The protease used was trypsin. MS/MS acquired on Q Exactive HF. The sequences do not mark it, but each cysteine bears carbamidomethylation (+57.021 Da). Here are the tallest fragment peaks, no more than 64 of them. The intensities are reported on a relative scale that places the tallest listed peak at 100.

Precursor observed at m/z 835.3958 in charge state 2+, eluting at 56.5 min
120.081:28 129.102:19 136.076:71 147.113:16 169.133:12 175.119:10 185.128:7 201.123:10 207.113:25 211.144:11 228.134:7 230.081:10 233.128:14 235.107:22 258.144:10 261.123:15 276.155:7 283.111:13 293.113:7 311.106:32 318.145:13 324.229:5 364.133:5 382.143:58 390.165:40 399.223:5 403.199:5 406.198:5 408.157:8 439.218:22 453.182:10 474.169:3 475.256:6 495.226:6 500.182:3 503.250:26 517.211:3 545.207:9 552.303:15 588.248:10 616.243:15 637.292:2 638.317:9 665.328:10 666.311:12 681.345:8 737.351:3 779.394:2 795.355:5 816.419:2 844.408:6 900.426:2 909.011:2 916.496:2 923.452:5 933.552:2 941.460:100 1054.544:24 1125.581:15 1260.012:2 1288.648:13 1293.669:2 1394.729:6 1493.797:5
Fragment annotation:
| m/z | ion |
|---|---|
| 147.113 | y1 +K |
| 276.155 | y2 +E |
| 439.218 | y3 +Y |
| 552.303 | y4 +L |
| 681.345 | y5 +E |
| 844.408 | y6 +Y |
| 941.460 | y7 +P |
| 1054.544 | y8 +I |
| 1125.581 | y9 +A |
| 1288.648 | y10 +Y |
| 235.107 | b2 +AY |
| 382.143 | b3 +M[+15.9949] |
| 545.207 | b4 +Y |
| 616.243 | b5 +A |
| 129.102 | y1-H2O |
| 258.144 | y2-H2O |
| 923.452 | y7-H2O |
| 318.145 | b3-CH4SO |
| 364.133 | b3-H2O |
| 665.328 | b6-CH4SO |
| 207.113 | a2 |
| 517.211 | a4 |
| 588.248 | a5 |
| 185.128 | int. AI |
| 211.144 | int. IP |
| 233.128 | int. PY-CO |
| 261.123 | int. PY |
| 283.111 | int. YM[+15.9949]-CO |
| 293.113 | int. YE |
| 311.106 | int. YM[+15.9949] |
| 390.165 | int. PYE |
| 406.198 | int. YEL |
| 474.169 | int. YM[+15.9949]Y |
| 495.226 | int. M[+15.9949]YAI |
| 503.250 | int. IPYE |
| 666.311 | int. PYELY |
| 795.355 | int. PYELYE |
| 136.076 | imm(Y) |
Match: AYM[+15.9949]YAIPYELYEK
Confidence in the match: 99%
Modifications: oxidation on M3; Precursor error: +1.5 ppm; Matched intensity: 81%; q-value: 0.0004; Precursor neutral mass: 1668.777 Da; Residues the ladder does not order: A1-Y2